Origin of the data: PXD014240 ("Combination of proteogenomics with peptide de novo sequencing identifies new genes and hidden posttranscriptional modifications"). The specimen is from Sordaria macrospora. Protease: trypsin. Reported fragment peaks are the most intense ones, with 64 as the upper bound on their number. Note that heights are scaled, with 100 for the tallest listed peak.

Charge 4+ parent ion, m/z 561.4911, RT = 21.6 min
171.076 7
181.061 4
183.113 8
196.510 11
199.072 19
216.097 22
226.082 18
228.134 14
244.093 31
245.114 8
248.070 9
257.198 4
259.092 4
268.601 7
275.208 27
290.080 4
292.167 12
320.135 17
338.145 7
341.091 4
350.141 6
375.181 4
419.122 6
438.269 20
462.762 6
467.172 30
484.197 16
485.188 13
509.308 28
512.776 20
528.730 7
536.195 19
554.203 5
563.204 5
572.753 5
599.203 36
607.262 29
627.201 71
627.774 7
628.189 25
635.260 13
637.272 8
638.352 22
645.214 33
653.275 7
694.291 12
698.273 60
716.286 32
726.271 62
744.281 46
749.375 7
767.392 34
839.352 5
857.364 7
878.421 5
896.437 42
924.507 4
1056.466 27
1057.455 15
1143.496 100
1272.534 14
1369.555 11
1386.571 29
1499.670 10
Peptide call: EAHM[+15.9949]C[+57.0215]VLNESC[+57.0215]EEEAYKK, probability 0.99
Modified residues: oxidation on M4, carbamidomethylation on C5 and carbamidomethylation on C11
Elemental formula: C91H143N25O35S3
Theoretical neutral mass: 2241.9341 Da
Precursor error: +0.6 ppm
Matched intensity: 70%
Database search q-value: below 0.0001
Species: Sordaria macrospora
Observed mass: 2241.935 Da
Order taken from the database: A2-H3, M4-C5
Marked peaks:
1143.496  y9
627.201  b5-H2O
726.271  b6-H2O
744.281  b6
896.437  y7
767.392  y6
645.214  b5
716.286  a6
244.093  internal NE
467.172  b4-H2O
1386.571  y11
509.308  y4
1056.466  y8
275.208  y2
638.352  y5
216.097  internal NE-CO
438.269  y3
226.082  internal NE-H2O
320.135  b3-H2O
1057.455  y17^2
228.134  internal LN
1272.534  y10
292.167  internal YK
1369.555  y11-NH3
1499.670  y12
248.070  internal SC[+57.0215]
749.375  y6-H2O
338.145  b3
528.730  y8^2
857.364  b7
627.774  y10-H2O^2
419.122  internal C[+57.0215]EE
878.421  y7-H2O
839.352  b7-H2O
259.092  internal EE
290.080  internal C[+57.0215]E
257.198  y2-H2O